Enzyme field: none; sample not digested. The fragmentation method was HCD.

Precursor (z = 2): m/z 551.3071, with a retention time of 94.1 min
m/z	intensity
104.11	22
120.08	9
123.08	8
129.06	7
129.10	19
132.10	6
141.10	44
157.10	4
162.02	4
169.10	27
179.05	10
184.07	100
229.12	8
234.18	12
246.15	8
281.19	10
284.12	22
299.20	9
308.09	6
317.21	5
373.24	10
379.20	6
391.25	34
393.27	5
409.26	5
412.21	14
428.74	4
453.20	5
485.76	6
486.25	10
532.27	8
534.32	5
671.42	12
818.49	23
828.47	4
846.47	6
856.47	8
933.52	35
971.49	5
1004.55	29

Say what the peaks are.
y(1) +L: 132.10
y(2) +N: 246.15
y(6): 671.42
y(7) +F: 818.49
y(8) +D: 933.52
y(9) +A: 1004.55
b(2) +PA: 169.10
b(3) +D: 284.12
b(7)^2+: 379.20
b(8) +V: 856.47
b(8)^2+: 428.74
b(9)^2+ +N: 485.76
y(2)-17: 229.12
a(2): 141.10
a(8): 828.47
F immonium: 120.08

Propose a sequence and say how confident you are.
#1 PADFGRLVNL - 99%

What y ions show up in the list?
y1, y2, y6, y7, y8 and y9.

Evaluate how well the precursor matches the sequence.
The theoretical m/z is 551.3062, which gives an error of +1.6 ppm.